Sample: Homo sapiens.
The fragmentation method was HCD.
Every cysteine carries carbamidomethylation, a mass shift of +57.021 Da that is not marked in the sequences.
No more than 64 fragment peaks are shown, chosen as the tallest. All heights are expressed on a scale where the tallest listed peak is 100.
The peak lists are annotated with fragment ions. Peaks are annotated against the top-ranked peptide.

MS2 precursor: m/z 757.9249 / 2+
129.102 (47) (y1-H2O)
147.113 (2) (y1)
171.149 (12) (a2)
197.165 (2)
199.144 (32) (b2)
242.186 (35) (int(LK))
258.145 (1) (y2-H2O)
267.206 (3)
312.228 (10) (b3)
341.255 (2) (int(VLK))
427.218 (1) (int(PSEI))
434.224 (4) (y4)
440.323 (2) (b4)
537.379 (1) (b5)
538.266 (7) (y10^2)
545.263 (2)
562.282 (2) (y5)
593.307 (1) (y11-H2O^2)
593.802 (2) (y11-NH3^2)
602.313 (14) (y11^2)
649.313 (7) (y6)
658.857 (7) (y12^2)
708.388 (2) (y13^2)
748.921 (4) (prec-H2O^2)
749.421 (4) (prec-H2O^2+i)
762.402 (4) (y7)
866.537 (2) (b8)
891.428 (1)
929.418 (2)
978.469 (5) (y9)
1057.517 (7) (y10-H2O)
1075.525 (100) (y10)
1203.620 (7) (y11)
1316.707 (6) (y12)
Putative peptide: VVLKPSEISQGTEK (0.99)
PTMs: none; Elemental formula: C66H115N17O23; Explained intensity: 97%; Cleavages seen: 10 of 13; Precursor neutral mass: 1513.835 Da; Residues the ladder does not order: S6-E7, G11-E13